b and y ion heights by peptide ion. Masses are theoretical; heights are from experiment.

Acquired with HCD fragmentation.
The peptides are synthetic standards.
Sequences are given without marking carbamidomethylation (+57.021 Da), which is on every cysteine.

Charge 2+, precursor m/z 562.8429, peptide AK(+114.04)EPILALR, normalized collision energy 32
MZ = 175.1190; RelativeIntensity = 7; id = y1
MZ = 288.2030; RelativeIntensity = 3; id = y2
MZ = 314.1823; RelativeIntensity = 10; id = b2
MZ = 341.7342; RelativeIntensity = 2; id = y6^2+
MZ = 359.2401; RelativeIntensity = 6; id = y3
MZ = 443.2249; RelativeIntensity = 18; id = b3
MZ = 472.3242; RelativeIntensity = 7; id = y4
MZ = 527.3244; RelativeIntensity = 3; id = y8^2+
MZ = 585.4083; RelativeIntensity = 2; id = y5
MZ = 682.4610; RelativeIntensity = 100; id = y6
MZ = 766.4457; RelativeIntensity = 1; id = b6
MZ = 811.5036; RelativeIntensity = 66; id = y7

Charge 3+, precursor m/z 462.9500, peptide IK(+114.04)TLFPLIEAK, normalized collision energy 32
MZ = 147.1128; RelativeIntensity = 9; id = y1
MZ = 218.1499; RelativeIntensity = 38; id = y2
MZ = 335.7103; RelativeIntensity = 57; id = y6^2+
MZ = 347.1925; RelativeIntensity = 21; id = y3
MZ = 356.2292; RelativeIntensity = 9; id = b2
MZ = 407.7447; RelativeIntensity = 1; id = b6^2+
MZ = 409.2445; RelativeIntensity = 2; id = y7^2+
MZ = 457.2769; RelativeIntensity = 22; id = b3
MZ = 460.2766; RelativeIntensity = 61; id = y4
MZ = 570.3610; RelativeIntensity = 47; id = b4
MZ = 573.3607; RelativeIntensity = 48; id = y5
MZ = 670.4134; RelativeIntensity = 100; id = y6
MZ = 717.4294; RelativeIntensity = 41; id = b5
MZ = 817.4818; RelativeIntensity = 4; id = y7
MZ = 927.5662; RelativeIntensity = 2; id = b7

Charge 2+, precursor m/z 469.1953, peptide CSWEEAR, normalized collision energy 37
MZ = 175.1190; RelativeIntensity = 47; id = y1
MZ = 246.1561; RelativeIntensity = 88; id = y2
MZ = 248.0699; RelativeIntensity = 20; id = b2
MZ = 375.1987; RelativeIntensity = 48; id = y3
MZ = 434.1493; RelativeIntensity = 4; id = b3
MZ = 504.2412; RelativeIntensity = 92; id = y4
MZ = 690.3206; RelativeIntensity = 100; id = y5
MZ = 777.3526; RelativeIntensity = 63; id = y6

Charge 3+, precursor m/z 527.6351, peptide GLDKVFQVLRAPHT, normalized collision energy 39
MZ = 120.0655; RelativeIntensity = 33; id = y1
MZ = 171.1128; RelativeIntensity = 100; id = b2
MZ = 257.1244; RelativeIntensity = 45; id = y2
MZ = 286.1397; RelativeIntensity = 20; id = b3
MZ = 354.1772; RelativeIntensity = 36; id = y3
MZ = 394.7187; RelativeIntensity = 3; id = b7^2+
MZ = 397.2376; RelativeIntensity = 5; id = y7^2+
MZ = 414.2347; RelativeIntensity = 14; id = b4
MZ = 425.2143; RelativeIntensity = 14; id = y4
MZ = 444.2529; RelativeIntensity = 9; id = b8^2+
MZ = 461.2669; RelativeIntensity = 55; id = y8^2+
MZ = 513.3031; RelativeIntensity = 50; id = b5
MZ = 534.8011; RelativeIntensity = 56; id = y9^2+
MZ = 578.8455; RelativeIntensity = 70; id = b10^2+
MZ = 581.3154; RelativeIntensity = 32; id = y5
MZ = 584.3353; RelativeIntensity = 32; id = y10^2+
MZ = 614.3641; RelativeIntensity = 55; id = b11^2+
MZ = 648.3828; RelativeIntensity = 15; id = y11^2+
MZ = 660.3715; RelativeIntensity = 23; id = b6
MZ = 662.8904; RelativeIntensity = 6; id = b12^2+
MZ = 694.3995; RelativeIntensity = 68; id = y6
MZ = 705.8962; RelativeIntensity = 15; id = y12^2+
MZ = 788.4301; RelativeIntensity = 11; id = b7
MZ = 793.4679; RelativeIntensity = 77; id = y7
MZ = 887.4985; RelativeIntensity = 8; id = b8
MZ = 921.5265; RelativeIntensity = 67; id = y8
MZ = 1068.5948; RelativeIntensity = 70; id = y9
MZ = 1167.6633; RelativeIntensity = 20; id = y10

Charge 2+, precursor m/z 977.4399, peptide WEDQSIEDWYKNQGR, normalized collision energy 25
MZ = 474.2419; RelativeIntensity = 50; id = y4
MZ = 602.3369; RelativeIntensity = 50; id = y5
MZ = 762.3655; RelativeIntensity = 75; id = y12^2+
MZ = 765.4002; RelativeIntensity = 50; id = y6
MZ = 819.8790; RelativeIntensity = 100; id = y13^2+
MZ = 951.4796; RelativeIntensity = 100; id = y7
MZ = 1066.5065; RelativeIntensity = 75; id = y8
MZ = 1195.5491; RelativeIntensity = 100; id = y9
MZ = 1308.6332; RelativeIntensity = 25; id = y10
MZ = 1395.6652; RelativeIntensity = 50; id = y11

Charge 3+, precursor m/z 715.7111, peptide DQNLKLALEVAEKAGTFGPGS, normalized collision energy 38
MZ = 106.0499; RelativeIntensity = 7; id = y1
MZ = 163.0713; RelativeIntensity = 2; id = y2
MZ = 244.0928; RelativeIntensity = 51; id = b2
MZ = 260.1241; RelativeIntensity = 100; id = y3
MZ = 300.1610; RelativeIntensity = 3; id = b5^2+
MZ = 317.1456; RelativeIntensity = 41; id = y4
MZ = 358.1357; RelativeIntensity = 53; id = b3
MZ = 392.2216; RelativeIntensity = 3; id = b7^2+
MZ = 448.7636; RelativeIntensity = 2; id = b8^2+
MZ = 464.2140; RelativeIntensity = 7; id = y5
MZ = 471.2198; RelativeIntensity = 33; id = b4
MZ = 513.2849; RelativeIntensity = 6; id = b9^2+
MZ = 565.2617; RelativeIntensity = 4; id = y6
MZ = 599.3148; RelativeIntensity = 7; id = b5
MZ = 622.2831; RelativeIntensity = 2; id = y7
MZ = 693.3203; RelativeIntensity = 4; id = y8
MZ = 712.3988; RelativeIntensity = 24; id = b6
MZ = 783.4359; RelativeIntensity = 26; id = b7
MZ = 790.9358; RelativeIntensity = 3; id = b15^2+
MZ = 821.4152; RelativeIntensity = 10; id = y9
MZ = 896.5200; RelativeIntensity = 13; id = b8
MZ = 950.4578; RelativeIntensity = 11; id = y10
MZ = 1021.4949; RelativeIntensity = 12; id = y11
MZ = 1025.5626; RelativeIntensity = 21; id = b9
MZ = 1120.5634; RelativeIntensity = 4; id = y12
MZ = 1124.6310; RelativeIntensity = 5; id = b10
MZ = 1195.6681; RelativeIntensity = 2; id = b11
MZ = 1324.7107; RelativeIntensity = 4; id = b12

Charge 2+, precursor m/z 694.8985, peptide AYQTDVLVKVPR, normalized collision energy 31
MZ = 175.1190; RelativeIntensity = 8; id = y1
MZ = 235.1077; RelativeIntensity = 35; id = b2
MZ = 272.1717; RelativeIntensity = 57; id = y2
MZ = 356.2474; RelativeIntensity = 3; id = y6^2+
MZ = 363.1663; RelativeIntensity = 30; id = b3
MZ = 371.2401; RelativeIntensity = 43; id = y3
MZ = 405.7816; RelativeIntensity = 7; id = y7^2+
MZ = 463.2951; RelativeIntensity = 5; id = y8^2+
MZ = 464.2140; RelativeIntensity = 9; id = b4
MZ = 499.3351; RelativeIntensity = 57; id = y4
MZ = 513.8190; RelativeIntensity = 17; id = y9^2+
MZ = 577.8482; RelativeIntensity = 49; id = y10^2+
MZ = 579.2409; RelativeIntensity = 16; id = b5
MZ = 598.4035; RelativeIntensity = 63; id = y5
MZ = 659.3799; RelativeIntensity = 25; id = y11^2+
MZ = 678.3093; RelativeIntensity = 13; id = b6
MZ = 711.4875; RelativeIntensity = 83; id = y6
MZ = 791.3934; RelativeIntensity = 10; id = b7
MZ = 810.5560; RelativeIntensity = 49; id = y7
MZ = 890.4618; RelativeIntensity = 5; id = b8
MZ = 925.5829; RelativeIntensity = 57; id = y8
MZ = 1026.6306; RelativeIntensity = 100; id = y9
MZ = 1117.6252; RelativeIntensity = 9; id = b10
MZ = 1154.6892; RelativeIntensity = 33; id = y10

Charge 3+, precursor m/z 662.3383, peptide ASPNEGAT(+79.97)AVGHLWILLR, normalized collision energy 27
MZ = 159.0764; RelativeIntensity = 31; id = b2
MZ = 175.1190; RelativeIntensity = 6; id = y1
MZ = 401.2871; RelativeIntensity = 6; id = y3
MZ = 504.3111; RelativeIntensity = 12; id = y8^2+
MZ = 514.3712; RelativeIntensity = 6; id = y4
MZ = 553.8453; RelativeIntensity = 6; id = y9^2+
MZ = 589.3638; RelativeIntensity = 19; id = y10^2+
MZ = 700.4504; RelativeIntensity = 31; id = y5
MZ = 743.9001; RelativeIntensity = 62; id = y13^2+
MZ = 808.4214; RelativeIntensity = 19; id = y14^2+
MZ = 813.5345; RelativeIntensity = 12; id = y6
MZ = 913.9693; RelativeIntensity = 100; id = y16^2+
MZ = 1007.6149; RelativeIntensity = 19; id = y8